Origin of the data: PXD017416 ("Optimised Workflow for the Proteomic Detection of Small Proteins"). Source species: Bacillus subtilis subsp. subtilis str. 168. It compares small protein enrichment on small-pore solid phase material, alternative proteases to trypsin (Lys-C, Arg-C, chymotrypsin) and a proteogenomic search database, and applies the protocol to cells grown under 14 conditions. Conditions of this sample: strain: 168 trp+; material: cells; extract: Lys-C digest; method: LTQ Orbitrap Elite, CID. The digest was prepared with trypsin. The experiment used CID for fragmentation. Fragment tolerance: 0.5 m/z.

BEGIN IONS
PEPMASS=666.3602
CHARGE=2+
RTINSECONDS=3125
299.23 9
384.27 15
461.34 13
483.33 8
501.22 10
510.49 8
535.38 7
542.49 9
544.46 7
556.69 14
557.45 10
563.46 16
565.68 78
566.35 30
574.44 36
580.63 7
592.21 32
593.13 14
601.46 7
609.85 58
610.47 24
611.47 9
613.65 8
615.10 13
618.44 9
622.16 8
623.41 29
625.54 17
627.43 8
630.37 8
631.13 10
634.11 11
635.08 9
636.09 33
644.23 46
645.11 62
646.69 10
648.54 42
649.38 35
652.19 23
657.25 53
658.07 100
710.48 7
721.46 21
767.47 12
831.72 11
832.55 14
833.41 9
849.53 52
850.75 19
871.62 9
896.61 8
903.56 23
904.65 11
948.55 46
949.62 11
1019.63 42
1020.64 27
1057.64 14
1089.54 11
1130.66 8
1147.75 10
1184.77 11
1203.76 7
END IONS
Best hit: IAQAVQEMWKK (55%); else LAQAVQEMWKK (40%)
Observed mass: 1330.706 Da
Ion assignments, assuming the first:
609.85,y10^2
657.25,precursor-H2O^2
849.53,y6
948.55,y7
1019.63,y8
574.44,y9^2 or y4-H2O
592.21,y4
1020.64,y8 iso1
721.46,y5
384.27,b4
593.13,y4 iso1
1057.64,b9
461.34,y3
949.62,y7 iso1
1147.75,y9
871.62,b8
483.33,b5
1130.66,y9-NH3
510.49,y8^2